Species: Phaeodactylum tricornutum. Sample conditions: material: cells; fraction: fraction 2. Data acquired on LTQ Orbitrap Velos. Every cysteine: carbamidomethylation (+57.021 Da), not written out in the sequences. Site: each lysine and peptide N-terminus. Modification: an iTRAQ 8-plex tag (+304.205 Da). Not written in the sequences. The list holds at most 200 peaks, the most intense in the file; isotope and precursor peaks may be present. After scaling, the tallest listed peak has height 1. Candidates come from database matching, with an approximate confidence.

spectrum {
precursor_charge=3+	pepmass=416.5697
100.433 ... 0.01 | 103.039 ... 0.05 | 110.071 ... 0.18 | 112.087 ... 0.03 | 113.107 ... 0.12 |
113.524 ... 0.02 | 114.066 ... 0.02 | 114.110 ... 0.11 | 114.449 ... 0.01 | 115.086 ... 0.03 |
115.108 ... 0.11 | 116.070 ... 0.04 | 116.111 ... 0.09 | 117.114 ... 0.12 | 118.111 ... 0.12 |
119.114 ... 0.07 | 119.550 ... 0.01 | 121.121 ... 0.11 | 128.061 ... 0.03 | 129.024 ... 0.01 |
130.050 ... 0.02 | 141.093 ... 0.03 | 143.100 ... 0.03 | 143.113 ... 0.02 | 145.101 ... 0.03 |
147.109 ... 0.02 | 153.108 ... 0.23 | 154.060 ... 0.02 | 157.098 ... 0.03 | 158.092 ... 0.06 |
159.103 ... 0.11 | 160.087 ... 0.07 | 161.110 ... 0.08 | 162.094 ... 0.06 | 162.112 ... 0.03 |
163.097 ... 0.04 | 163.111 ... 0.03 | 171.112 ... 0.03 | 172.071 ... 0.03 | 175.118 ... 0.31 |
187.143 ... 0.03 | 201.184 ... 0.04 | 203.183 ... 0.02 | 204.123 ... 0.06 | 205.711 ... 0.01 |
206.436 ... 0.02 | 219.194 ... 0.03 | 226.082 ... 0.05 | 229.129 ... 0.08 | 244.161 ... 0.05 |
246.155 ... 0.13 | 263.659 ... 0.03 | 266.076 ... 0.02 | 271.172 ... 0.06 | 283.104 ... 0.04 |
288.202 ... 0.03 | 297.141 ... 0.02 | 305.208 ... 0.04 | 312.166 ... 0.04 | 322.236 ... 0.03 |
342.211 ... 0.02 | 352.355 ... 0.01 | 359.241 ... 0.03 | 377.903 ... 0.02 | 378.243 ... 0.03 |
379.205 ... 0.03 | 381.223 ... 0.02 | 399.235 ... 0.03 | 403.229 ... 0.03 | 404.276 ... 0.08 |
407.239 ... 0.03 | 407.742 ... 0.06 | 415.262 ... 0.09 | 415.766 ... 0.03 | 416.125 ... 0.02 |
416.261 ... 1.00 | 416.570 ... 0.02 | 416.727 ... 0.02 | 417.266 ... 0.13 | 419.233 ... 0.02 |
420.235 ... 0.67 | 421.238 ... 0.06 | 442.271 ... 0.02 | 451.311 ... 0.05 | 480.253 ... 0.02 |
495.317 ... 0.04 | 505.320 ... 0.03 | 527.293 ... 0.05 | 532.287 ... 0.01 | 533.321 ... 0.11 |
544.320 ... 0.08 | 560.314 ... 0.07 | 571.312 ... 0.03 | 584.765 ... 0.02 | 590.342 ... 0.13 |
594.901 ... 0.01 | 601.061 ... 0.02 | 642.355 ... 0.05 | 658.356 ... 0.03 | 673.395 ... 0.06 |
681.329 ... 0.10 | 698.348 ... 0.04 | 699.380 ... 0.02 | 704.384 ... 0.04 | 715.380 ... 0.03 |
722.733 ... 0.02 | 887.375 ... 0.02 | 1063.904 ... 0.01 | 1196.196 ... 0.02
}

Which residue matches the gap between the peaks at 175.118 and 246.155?
Subtraction gives 71.037, which matches the residue mass of alanine (A) (71.037).

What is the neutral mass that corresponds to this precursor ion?
1246.687 Da. Working: subtract the proton mass 1.00728 from the m/z, then multiply by 3.

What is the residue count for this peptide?
Its length is 9 residues.

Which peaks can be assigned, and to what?
175.118 → y(1) +R
246.155 → y(2) +A
359.241 → y(3) +L
544.320 → y(5) +QG
658.356 → y(6) +N
715.380 → y(7) +G
420.235 → b(1) +D
533.321 → b(2) +L
590.342 → b(3) +G
704.384 → b(4) +N
158.092 → y(1)-NH3
229.129 → y(2)-NH3
342.211 → y(3)-NH3
399.235 → y(4)-NH3
527.293 → y(5)-NH3
698.348 → y(7)-NH3
505.320 → a(2)
416.570 → parent 3+
171.112 → internal-LG
172.071 → internal-GN
112.087 → imm R-NH3
305.208 → tag ion
113.107 → reporter ion
114.110 → reporter ion
115.108 → reporter ion
116.111 → reporter ion
117.114 → reporter ion
118.111 → reporter ion
119.114 → reporter ion
121.121 → reporter ion
421.238 → b(1) isotope

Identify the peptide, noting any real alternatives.
DLGNQGLAR (prob. 0.99)

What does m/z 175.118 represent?
It is y(1) at m/z 175.118: the last residue (R), charge 1+.

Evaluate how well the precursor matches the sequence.
The m/z should be 416.5718 in theory, so the error is -5.1 ppm.

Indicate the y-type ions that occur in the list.
y1, y2, y3, y5, y6 and y7.